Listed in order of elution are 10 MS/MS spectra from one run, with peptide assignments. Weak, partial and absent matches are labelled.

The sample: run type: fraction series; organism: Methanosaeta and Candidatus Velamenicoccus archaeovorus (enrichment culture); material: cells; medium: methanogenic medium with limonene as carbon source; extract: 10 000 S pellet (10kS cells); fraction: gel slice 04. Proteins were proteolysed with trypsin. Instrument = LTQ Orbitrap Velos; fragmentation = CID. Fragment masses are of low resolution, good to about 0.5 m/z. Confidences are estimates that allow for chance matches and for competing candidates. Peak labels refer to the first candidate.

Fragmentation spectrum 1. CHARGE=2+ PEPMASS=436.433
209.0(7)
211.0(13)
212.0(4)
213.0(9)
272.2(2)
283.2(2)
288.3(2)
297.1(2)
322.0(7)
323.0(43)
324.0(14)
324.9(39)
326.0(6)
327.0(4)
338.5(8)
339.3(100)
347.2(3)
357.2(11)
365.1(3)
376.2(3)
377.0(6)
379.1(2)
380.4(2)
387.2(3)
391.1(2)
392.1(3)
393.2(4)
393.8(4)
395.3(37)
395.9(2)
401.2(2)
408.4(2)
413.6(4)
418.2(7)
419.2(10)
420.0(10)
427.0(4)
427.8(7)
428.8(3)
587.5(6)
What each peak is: none
Proposed peptides: not identified

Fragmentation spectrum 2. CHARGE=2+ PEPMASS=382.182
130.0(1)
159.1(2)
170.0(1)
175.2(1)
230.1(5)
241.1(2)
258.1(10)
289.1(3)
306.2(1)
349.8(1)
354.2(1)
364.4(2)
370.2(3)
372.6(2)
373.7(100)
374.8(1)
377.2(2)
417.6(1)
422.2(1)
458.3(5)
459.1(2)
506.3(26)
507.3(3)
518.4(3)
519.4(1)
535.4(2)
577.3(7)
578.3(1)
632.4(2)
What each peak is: none
Proposed peptides: no peptide assigned

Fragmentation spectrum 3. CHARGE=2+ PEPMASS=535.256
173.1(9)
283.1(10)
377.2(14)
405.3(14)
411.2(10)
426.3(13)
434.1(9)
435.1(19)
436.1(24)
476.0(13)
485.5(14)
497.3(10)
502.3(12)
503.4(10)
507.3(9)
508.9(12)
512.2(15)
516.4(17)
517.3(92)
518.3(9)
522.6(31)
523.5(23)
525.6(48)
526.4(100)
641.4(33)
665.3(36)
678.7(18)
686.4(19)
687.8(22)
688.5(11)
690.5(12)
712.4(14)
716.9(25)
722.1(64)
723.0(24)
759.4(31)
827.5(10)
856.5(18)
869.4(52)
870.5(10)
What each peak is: none
Proposed peptides: unknown

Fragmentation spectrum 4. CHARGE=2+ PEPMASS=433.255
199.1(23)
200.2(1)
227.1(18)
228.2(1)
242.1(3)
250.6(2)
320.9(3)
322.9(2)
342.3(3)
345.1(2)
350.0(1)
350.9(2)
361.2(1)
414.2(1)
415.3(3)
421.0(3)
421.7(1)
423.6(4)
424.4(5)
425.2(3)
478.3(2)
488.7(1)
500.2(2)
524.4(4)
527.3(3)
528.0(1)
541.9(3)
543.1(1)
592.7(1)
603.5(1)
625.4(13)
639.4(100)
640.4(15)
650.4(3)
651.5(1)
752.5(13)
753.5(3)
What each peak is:
y3 361.2
y4 524.4
y5 639.4
y6 752.5
b2 227.1
b3 342.3
a2 199.1
prec-H2O++ 424.4
y5 13C 640.4
y6 13C 753.5
Proposed peptides:
1. LLDYTIK [favoured, 70%]
2. anything else [outside chance, 30%]

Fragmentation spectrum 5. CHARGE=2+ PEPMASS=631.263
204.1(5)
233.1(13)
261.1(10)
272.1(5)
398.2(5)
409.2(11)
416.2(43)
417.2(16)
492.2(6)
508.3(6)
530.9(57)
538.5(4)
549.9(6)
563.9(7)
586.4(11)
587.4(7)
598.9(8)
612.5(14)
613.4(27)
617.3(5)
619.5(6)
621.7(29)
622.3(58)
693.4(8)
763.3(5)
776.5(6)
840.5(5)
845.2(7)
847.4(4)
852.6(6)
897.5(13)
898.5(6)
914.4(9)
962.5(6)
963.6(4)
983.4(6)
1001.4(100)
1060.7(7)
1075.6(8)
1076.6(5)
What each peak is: none
Proposed peptides: unknown

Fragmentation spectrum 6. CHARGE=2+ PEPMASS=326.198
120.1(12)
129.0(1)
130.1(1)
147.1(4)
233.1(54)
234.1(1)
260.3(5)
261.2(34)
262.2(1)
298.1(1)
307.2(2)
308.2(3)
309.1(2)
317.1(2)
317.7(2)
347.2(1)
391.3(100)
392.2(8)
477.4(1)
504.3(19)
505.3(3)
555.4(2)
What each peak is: none
Proposed peptides: unassigned

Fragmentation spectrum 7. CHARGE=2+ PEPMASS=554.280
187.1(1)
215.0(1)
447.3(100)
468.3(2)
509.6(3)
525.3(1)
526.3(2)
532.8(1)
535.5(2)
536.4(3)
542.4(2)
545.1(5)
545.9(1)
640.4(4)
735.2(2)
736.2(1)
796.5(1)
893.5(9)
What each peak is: none
Proposed peptides: not identified

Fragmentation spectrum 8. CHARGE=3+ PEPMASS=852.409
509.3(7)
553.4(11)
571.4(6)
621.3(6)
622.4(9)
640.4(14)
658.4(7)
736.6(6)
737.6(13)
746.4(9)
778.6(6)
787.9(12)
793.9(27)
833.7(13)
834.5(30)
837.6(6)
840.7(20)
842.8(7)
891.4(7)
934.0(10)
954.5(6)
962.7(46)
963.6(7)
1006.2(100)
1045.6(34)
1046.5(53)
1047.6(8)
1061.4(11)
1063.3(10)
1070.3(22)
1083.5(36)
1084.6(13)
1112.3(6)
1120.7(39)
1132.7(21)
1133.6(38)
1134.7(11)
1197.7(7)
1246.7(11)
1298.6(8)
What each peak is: none
Proposed peptides: none found

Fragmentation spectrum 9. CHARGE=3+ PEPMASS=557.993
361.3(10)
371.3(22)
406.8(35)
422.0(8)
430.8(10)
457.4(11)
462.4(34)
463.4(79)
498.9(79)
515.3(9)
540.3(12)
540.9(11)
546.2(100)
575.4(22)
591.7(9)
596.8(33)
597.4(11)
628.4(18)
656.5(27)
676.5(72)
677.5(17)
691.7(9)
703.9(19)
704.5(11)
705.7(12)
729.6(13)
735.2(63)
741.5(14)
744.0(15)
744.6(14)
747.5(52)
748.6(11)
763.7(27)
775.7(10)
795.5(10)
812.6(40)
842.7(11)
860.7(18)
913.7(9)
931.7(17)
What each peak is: none
Proposed peptides: no reliable match

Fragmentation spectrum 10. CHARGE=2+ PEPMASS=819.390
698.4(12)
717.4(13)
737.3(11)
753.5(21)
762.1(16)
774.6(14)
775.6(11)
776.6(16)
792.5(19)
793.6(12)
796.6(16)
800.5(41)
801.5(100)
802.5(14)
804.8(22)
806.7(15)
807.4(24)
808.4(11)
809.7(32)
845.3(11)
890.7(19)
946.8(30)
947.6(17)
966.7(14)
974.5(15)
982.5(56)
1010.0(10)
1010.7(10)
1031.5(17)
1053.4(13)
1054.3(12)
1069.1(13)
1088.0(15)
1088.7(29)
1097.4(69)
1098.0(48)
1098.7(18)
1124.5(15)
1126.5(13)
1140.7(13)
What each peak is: none
Proposed peptides: unassigned